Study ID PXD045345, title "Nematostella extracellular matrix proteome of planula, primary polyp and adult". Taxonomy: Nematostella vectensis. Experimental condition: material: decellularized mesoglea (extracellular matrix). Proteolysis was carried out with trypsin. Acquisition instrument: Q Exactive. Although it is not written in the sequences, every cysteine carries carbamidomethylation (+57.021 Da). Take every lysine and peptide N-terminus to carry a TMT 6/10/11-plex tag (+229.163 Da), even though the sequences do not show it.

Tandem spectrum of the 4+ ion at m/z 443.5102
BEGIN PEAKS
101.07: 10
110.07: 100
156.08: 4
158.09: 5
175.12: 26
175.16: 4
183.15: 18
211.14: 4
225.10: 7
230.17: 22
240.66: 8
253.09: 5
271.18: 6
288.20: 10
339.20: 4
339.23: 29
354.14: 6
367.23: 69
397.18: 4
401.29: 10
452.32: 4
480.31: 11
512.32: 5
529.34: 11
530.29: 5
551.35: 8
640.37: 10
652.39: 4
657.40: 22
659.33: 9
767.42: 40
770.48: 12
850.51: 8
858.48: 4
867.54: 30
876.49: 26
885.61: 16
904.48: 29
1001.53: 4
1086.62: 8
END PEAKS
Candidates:
1. HLATDHPLQQILR - 99%
Matched intensity: 91% | Bonds covered: 12 of 12 | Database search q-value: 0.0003 | Source protein: Lipoxygenase domain-containing protein (NEMVEDRAFT_v1g205566, A7S208) | Residues: 422-434 | Species: Nematostella vectensis
Peaks accounted for: 101.07 imm. Q; 110.07 imm. H; 158.09 y1-NH3; 175.12 y1; 183.15 PL-CO internal; 211.14 PL internal; 225.10 DH-CO internal; 230.17 intact tag; 240.66 b2++; 253.09 DH internal; 271.18 y2-NH3; 288.20 y2; 339.20 PLQ internal; 339.23 a1; 354.14 TDH internal; 367.23 b1; 401.29 y3; 452.32 a2; 480.31 b2; 512.32 y4-NH3; 529.34 y4; 551.35 b3; 640.37 y5-NH3; 652.39 b4; 657.40 y5; 767.42 b5; 770.48 y6; 850.51 y7-NH3; 867.54 y7; 876.49 a6; 904.48 b6; 1001.53 b7